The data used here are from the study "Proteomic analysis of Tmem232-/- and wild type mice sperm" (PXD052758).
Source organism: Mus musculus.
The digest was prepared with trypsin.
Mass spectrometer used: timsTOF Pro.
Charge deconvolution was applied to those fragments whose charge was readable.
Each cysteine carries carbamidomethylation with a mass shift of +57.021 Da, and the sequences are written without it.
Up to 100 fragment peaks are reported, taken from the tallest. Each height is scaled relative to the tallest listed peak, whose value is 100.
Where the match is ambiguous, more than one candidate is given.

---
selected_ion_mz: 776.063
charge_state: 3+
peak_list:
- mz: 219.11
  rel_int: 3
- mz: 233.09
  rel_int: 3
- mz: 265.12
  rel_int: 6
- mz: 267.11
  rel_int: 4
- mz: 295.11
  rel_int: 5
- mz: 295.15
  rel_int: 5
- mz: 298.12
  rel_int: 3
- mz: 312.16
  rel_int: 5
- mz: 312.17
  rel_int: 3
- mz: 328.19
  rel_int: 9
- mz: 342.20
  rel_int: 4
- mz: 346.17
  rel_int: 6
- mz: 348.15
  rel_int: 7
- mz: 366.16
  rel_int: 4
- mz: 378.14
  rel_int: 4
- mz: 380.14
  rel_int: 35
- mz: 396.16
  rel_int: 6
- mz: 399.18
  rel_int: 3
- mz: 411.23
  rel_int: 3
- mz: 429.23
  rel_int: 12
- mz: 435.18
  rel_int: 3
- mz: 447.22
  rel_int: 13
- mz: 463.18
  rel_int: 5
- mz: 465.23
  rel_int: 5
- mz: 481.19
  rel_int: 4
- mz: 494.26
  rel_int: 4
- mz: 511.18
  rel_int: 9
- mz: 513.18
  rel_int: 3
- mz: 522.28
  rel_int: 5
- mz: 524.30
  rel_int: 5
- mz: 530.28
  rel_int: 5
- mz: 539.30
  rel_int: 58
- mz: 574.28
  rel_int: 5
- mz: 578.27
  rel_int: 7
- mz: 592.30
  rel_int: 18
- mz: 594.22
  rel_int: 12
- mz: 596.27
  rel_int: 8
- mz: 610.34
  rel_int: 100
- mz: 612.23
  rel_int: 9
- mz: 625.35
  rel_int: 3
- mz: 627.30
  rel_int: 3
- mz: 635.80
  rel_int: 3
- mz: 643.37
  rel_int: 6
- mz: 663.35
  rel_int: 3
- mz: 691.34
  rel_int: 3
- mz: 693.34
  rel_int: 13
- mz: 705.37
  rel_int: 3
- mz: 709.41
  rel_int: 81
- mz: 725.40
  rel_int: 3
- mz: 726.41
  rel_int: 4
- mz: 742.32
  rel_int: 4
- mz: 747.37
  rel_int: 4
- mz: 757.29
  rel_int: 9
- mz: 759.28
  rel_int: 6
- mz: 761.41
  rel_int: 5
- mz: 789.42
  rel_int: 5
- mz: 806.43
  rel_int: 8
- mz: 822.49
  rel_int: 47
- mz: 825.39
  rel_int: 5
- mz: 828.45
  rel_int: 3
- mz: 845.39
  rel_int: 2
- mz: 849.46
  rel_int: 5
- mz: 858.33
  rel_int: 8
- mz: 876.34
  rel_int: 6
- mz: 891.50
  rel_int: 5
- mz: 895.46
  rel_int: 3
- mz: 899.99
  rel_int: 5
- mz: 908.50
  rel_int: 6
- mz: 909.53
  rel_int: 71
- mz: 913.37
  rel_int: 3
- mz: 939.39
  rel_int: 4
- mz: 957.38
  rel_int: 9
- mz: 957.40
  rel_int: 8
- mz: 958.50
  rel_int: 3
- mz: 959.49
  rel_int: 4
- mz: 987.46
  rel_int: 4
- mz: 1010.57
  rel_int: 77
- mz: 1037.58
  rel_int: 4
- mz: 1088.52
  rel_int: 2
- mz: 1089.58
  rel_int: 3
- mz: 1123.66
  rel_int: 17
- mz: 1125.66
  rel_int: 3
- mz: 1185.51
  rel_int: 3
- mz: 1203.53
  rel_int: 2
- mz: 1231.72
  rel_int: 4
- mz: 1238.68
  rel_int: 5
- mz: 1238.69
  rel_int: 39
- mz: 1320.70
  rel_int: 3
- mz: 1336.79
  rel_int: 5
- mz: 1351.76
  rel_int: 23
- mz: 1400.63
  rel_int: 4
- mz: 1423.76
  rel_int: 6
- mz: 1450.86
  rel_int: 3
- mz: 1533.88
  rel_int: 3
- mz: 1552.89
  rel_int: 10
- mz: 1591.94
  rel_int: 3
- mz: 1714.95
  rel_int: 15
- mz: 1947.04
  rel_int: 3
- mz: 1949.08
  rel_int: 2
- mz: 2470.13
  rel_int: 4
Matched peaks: y_2 +HR = 312.17; y_5 +GAV = 539.30; y_6 +A = 610.34; y_7 +V = 709.41; y_8 +L = 822.49; y_9 +S = 909.53; y_10 +T = 1010.57; y_11 +I = 1123.66; y_12 +D = 1238.69; y_13 +I = 1351.76; y_14 +V = 1450.86; y_16 +YT = 1714.95; y_17++ +T = 908.50; y_18 +M = 1947.04; b_3 +TDY = 380.14; b_4 +M = 511.18; b_5 +T = 612.23; b_7 +YT = 876.34; b_10 +VID = 1203.53; y_2-NH3 = 295.15; y_5-NH3 = 522.28; y_15-H2O = 1533.88; y_16-NH3++ = 849.46; y_17-NH3++ = 899.99; b_5-H2O = 594.22; b_6-H2O = 757.29; b_7-H2O = 858.33; b_8-H2O = 957.40; b_10-H2O = 1185.51; int TY = 265.12; int YM = 295.11; int VID = 328.19; int IDI = 342.20; int YMT = 396.16; int TYTV = 465.23
ID: TDYMTYTVIDITSLVAGAVHR (confidence 0.99)
PTMs: none
Elemental formula: C103H164N26O33S
Intensity explained: 69%
Cleavages seen: 14 of 20
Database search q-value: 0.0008
From protein: Epididymal-specific lipocalin-5 (Lcn5, A2AJB7)
Protein positions: 121-141
Taxon: Mus musculus
Precursor neutral mass: 2325.167 Da
Order not fixed by the main ion series: T1-Y3, Y6-T7, G17-V19, H20-R21